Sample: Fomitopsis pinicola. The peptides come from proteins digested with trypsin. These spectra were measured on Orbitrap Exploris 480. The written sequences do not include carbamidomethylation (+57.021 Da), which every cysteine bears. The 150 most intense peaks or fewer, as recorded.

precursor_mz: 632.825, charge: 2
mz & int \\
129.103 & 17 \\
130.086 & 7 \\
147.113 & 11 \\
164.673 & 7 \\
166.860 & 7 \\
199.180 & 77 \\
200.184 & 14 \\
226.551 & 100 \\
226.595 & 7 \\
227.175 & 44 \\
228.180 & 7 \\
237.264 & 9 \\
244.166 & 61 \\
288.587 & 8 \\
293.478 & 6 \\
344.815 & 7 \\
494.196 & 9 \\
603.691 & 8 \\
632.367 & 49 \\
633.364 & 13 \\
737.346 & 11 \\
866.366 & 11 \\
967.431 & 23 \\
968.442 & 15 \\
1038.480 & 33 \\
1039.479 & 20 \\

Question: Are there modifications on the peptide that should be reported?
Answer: No modifications to list.

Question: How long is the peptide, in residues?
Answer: Residue count: 11.

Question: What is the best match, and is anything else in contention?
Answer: LLATEYNTDPK, probability 99%

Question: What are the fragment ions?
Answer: 129.103 -> y1-H2O | 130.086 -> y1-NH3 | 147.113 -> y1 | 199.180 -> a2 | 200.184 -> a2 isotope | 227.175 -> b2 | 228.180 -> b2 isotope | 244.166 -> y2 | 737.346 -> y6 | 967.431 -> y8 | 968.442 -> y8 isotope | 1038.480 -> y9 | 1039.479 -> y9 isotope

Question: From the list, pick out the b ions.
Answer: b2.